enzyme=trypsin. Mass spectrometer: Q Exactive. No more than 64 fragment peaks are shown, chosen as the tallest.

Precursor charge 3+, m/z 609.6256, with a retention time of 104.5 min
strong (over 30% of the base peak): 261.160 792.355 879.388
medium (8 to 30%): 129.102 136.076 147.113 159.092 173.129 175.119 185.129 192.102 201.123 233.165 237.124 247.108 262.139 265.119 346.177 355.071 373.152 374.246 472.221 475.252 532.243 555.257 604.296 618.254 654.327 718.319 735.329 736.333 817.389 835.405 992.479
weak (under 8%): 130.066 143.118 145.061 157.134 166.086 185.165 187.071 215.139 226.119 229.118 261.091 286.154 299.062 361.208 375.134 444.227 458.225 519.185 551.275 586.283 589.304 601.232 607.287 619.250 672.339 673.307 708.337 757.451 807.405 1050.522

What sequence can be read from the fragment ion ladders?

The precursor sits at m/z 609.6256 with charge 3+, so the neutral mass is 1825.855 Da.

y ladder as read from the C-terminus, with water plus a proton (19.018) as the base:
y1 147.113: +128.095 = K
y2 262.139: +115.026 = D
y3 361.208: +99.069 = V
y4 475.252: +114.044 = N
y5 604.296: +129.044 = E
y6 735.329: +131.033 = M
y7 792.355: +57.026 = G
y8 879.388: +87.033 = S
y9 992.479: +113.091 = L/I
From the final y ion to the full peptide (MH+): 834.38 = residues not identified by this step

b series, read from the N-terminus, beginning at a proton (1.007):
b2 265.119: +264.112 = possibly T + Y
b? 607.287: +342.168 = possibly R + W
b? 736.333: +129.046 = E
b? 835.405: +99.072 = V

Together the steps give {264.112}{342.168}EVLSGMENVDK, with each open stretch written as its mass. Any L could be I.

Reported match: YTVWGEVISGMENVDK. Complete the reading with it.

Gap 264.112 -> YT (264.111)
Gap 342.168 -> VWG (342.169)
The peptide's calculated mass is 1825.856 Da.

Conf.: 99%
Fragment annotation: 879.388 is y_8+, 792.355 is y_7+, 604.296 is y_5+, 736.333 is b_6+, 136.076 is imm(Y), 373.152 is internal WGE, 475.252 is y_4+, 159.092 is imm(W), 262.139 is y_2+, 735.329 is y_6+, 817.389 is b_7-H2O+, 247.108 is b_2-H2O+, 718.319 is b_6-H2O+, 835.405 is b_7+, 201.123 is internal TV, 346.177 is b_3-H2O+, 992.479 is y_9+, 237.124 is a_2+, 472.221 is internal VWGE, 147.113 is y_1+, 129.102 is y_1-H2O+, 265.119 is b_2+, 173.129 is internal TV-CO, 807.405 is a_7+, 361.208 is y_3+, 286.154 is internal VW, 229.118 is internal EV, 586.283 is y_5-H2O+, 444.227 is internal TVWG, 458.225 is y_4-NH3+, 261.091 is internal ME, 708.337 is a_6+, 187.071 is internal GE, 145.061 is internal SG, 607.287 is b_5+, 375.134 is internal MEN